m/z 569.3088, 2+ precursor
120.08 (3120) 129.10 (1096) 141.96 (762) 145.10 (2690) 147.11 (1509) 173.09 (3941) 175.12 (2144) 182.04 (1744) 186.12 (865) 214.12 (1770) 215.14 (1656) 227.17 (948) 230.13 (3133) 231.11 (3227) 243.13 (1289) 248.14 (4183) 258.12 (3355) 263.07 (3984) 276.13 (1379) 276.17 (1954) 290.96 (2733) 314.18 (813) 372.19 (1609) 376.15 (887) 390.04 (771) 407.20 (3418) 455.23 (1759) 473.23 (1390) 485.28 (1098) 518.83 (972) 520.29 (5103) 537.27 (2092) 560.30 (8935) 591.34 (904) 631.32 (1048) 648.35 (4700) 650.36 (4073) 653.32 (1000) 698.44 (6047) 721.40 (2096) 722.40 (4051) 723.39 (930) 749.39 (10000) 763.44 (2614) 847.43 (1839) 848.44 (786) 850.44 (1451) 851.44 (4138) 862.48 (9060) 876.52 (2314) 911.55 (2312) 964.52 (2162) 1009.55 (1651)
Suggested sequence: QFLTQLMTR [high, 99%]
Modifications: none
Backbone bonds with an ion: 8 of 8
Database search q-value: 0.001
Protein: Pre-RNA processing 21 (prp-21, G5ECL3)
Position in protein: 148-156
Organism: Caenorhabditis elegans
Neutral mass: 1136.603 Da
Annotation: 120.08: imm. F, 175.12: y1, 215.14: int LT, 248.14: a2, 258.12: b2-H2O, 276.13: b2, 276.17: y2, 372.19: b3-NH3, 407.20: y3, 473.23: b4-NH3, 520.29: y4, 560.30: prec-H2O^2+, 631.32: y5-NH3, 648.35: y5, 749.39: y6, 862.48: y7, 1009.55: y8

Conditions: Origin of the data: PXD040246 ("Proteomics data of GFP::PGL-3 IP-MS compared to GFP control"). Sample species: Caenorhabditis elegans. The sample: material: embryos; treatment: heat stress (26 °C); extract: GFP-Trap immunoprecipitation. Cleaved with trypsin. Instrument and fragmentation method: Orbitrap Exploris 480, HCD.